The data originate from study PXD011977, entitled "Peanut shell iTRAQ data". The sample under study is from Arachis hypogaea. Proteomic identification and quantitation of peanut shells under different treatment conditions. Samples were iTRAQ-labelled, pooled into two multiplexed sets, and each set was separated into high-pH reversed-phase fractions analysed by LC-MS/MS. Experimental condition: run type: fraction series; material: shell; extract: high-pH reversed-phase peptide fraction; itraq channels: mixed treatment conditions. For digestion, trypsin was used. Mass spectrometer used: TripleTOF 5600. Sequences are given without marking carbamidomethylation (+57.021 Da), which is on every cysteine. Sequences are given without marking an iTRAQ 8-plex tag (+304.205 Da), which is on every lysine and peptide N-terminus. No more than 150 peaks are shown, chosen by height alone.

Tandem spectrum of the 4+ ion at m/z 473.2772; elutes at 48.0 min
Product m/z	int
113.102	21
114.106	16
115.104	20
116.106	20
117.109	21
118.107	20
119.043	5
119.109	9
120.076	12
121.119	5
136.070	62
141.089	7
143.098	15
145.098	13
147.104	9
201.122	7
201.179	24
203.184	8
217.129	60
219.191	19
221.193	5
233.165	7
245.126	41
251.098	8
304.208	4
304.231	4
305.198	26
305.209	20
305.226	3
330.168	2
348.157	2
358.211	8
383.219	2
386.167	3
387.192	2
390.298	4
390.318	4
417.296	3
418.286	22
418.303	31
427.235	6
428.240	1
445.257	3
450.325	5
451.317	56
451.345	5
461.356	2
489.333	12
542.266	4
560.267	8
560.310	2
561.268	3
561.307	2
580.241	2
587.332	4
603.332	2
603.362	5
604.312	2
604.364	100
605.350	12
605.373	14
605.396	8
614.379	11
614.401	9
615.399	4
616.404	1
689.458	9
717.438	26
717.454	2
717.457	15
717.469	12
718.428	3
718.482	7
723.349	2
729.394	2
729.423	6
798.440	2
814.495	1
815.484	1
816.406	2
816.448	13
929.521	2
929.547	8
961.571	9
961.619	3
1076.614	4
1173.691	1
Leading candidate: IADIPFLSDYK (0.99)
Chemical formula: C75[13C]14H140N18[15N]2O24
Error: +2.0 ppm
Precursor neutral mass: 1889.080 Da
Residues the ladder does not order: none
Marked peaks:
ion	m/z
y1+ +K	451.317
y2+ +Y	614.379
y3+ +D	729.423
y4+ +S	816.448
y5+ +L	929.521
y6+ +F	1076.614
y7++ +P	587.332
b1+ +I	418.303
b2+ +A	489.333
b3+ +D	604.364
b4+ +I	717.438
b5+ +P	814.495
b6+ +F	961.571
y4-H2O+	798.440
a1+	390.298
int. IPF	358.211
tag reporter	113.102
tag reporter	114.106
tag reporter	115.104
tag reporter	116.106
tag reporter	117.109
tag reporter	118.107
tag reporter	119.109
tag reporter	121.119